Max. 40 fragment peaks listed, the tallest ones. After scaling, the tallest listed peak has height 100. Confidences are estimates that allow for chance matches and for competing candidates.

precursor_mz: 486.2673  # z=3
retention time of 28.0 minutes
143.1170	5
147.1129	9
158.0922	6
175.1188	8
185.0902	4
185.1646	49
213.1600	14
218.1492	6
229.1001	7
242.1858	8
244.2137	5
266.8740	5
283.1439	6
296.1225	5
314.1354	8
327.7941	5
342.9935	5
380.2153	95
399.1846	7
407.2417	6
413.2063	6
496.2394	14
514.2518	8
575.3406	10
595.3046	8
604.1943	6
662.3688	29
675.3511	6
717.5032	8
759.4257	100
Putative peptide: SPRRNSPRPFSR
Est. probability: 25%
Other contenders: anything else (75%)
Ions assigned: 759.4257 [y6], 380.2153 [y6(2+)], 662.3688 [y5], 175.1188 [y1], 158.0922 [y1-NH3], 185.0902 [b2]

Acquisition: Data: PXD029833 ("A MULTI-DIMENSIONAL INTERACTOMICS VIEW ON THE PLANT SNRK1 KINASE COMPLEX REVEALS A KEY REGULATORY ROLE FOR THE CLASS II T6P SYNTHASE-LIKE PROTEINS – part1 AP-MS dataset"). Source species: Arabidopsis thaliana. Proteolysis was carried out with trypsin.